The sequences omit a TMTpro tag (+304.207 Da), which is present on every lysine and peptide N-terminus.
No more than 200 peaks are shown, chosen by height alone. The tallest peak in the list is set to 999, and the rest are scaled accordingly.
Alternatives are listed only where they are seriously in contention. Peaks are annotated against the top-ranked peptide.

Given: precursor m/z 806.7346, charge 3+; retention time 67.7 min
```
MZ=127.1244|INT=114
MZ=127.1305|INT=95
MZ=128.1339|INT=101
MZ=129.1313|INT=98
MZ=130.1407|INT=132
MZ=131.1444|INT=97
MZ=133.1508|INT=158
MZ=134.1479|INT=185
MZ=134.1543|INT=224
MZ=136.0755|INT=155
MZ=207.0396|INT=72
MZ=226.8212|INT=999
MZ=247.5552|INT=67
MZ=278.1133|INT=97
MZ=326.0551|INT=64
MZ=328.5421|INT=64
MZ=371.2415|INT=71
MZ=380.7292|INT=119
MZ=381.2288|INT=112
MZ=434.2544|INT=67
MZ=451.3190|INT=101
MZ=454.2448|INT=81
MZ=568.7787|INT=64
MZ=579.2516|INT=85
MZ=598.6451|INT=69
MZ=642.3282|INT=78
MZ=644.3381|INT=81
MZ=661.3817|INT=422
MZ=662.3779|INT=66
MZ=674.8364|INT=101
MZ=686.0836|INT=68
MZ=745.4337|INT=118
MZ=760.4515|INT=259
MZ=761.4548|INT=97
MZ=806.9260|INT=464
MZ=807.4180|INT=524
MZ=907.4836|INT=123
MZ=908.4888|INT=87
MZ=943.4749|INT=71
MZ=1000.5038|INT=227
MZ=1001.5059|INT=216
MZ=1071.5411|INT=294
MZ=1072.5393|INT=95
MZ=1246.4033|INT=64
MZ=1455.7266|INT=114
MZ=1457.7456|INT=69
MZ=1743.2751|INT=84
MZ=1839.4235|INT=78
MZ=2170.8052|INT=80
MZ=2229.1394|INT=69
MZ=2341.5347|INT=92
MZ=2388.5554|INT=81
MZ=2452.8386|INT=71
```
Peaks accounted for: 371.2415 (y3 +PVR), 644.3381 (y6 +EGS), 943.4749 (y9 +GIE), 1000.5038 (y10 +G), 1071.5411 (y11 +A), 674.8364 (y13++ +NY), 434.2544 (b1 +E), 661.3817 (b3 +LN), 760.4515 (b4 +V), 907.4836 (b5 +M[Oxidation]), 136.0755 (imm(Y)), 127.1244 (reporter), 127.1305 (reporter), 128.1339 (reporter), 129.1313 (reporter), 130.1407 (reporter), 131.1444 (reporter), 133.1508 (reporter), 134.1479 (reporter), 134.1543 (reporter), 761.4548 (b4 isotope), 908.4888 (b5 isotope), 1001.5059 (y10 isotope), 1072.5393 (y11 isotope)
Proposed peptide: ELNVM[Oxidation]YNYAGGIEEGSPVR (firm)
Formula: C99[13C]7H165N25[15N]2O35S
Calculated mass: 2417.1858 Da
Intensity explained: 46%
Backbone bonds with an ion: 10 of 18
Protein: ABC-type organic solvent resistance transport system substrate-bindin protein (Bd3803, Q6MGW6)
Location: 36-54
Observed mass: 2417.182 Da
Order taken from the database: L2-N3, N7-Y8, G11-E13, E14-S16, P17-R19

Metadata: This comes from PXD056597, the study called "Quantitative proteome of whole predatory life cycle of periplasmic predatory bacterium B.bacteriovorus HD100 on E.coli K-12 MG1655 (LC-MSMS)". The sample material stems from Bdellovibrio bacteriovorus HD100. Sample details: strain: HD100 and K-12 MG1655; material: cell pellet; genotype: wild type; medium: Ca/HEPES buffer. Digested with trypsin. Spectrometer: Orbitrap Fusion Lumos.